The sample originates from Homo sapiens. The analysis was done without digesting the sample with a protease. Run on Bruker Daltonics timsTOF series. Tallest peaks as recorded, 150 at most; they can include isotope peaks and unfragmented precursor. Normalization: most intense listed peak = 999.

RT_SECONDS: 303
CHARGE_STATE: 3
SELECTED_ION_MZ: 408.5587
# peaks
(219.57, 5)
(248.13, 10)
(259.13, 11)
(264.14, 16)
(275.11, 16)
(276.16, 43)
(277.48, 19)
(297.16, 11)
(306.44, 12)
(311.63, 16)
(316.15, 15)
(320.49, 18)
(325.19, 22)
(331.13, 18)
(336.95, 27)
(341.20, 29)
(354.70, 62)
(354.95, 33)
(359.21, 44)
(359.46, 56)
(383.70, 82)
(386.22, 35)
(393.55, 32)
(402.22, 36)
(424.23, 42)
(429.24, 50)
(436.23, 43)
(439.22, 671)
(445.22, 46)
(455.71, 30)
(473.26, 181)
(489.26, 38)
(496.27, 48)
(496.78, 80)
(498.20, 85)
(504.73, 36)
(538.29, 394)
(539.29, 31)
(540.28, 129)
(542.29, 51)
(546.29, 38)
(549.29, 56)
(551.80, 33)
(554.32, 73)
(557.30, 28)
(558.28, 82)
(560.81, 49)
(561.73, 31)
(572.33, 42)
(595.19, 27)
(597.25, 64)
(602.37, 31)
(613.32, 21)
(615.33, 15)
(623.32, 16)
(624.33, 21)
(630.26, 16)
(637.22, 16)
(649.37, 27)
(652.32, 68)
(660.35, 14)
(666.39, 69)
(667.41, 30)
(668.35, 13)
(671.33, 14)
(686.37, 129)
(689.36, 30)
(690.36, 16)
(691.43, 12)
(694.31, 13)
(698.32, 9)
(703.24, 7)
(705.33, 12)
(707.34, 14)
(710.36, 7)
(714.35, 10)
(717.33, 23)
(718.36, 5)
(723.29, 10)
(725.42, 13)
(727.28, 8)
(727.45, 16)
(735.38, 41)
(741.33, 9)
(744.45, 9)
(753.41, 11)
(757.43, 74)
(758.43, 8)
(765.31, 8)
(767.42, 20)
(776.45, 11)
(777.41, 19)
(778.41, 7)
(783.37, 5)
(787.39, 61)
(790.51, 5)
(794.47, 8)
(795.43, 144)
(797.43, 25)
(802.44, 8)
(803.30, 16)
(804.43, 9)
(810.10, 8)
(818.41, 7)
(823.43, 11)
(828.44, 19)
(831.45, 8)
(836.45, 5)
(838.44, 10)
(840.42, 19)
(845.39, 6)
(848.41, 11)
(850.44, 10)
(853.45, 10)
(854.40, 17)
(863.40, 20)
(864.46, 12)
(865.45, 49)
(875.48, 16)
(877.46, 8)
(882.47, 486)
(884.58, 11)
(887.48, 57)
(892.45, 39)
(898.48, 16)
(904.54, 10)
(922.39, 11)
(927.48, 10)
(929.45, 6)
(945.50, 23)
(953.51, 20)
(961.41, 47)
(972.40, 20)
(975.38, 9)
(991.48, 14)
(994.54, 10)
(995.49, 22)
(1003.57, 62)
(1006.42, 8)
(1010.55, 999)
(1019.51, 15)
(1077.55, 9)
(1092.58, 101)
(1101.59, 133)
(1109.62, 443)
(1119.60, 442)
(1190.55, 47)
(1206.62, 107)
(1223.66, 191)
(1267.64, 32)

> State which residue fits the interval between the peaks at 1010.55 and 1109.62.
The gap equals 99.07 and corresponds to valine (V), which has a residue mass of 99.07.

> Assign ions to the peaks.
276.16 y2+ +TR, 439.22 y3+ +Y, 538.29 y4+ +V, 666.39 y5+ +K, 795.43 y6+ +E, 882.47 y7+ +S, 1010.55 y8+ +K, 1109.62 y9+ +V, 429.24 b4+, 558.28 b5+ +E, 686.37 b6+ +K, 649.37 y5-NH3+, 777.41 y6-H2O+, 864.46 y7-H2O+, 865.45 y7-NH3+, 496.78 y8-H2O++, 1092.58 y9-NH3+, 325.19 b3-NH3+, 767.42 b7-H2O+, 1223.66 p+, 473.26 int. KSEK, 539.29 y4+ isotope, 778.41 y6-H2O+ isotope

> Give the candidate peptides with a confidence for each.
NVKSEKVYTR (confidence 0.99)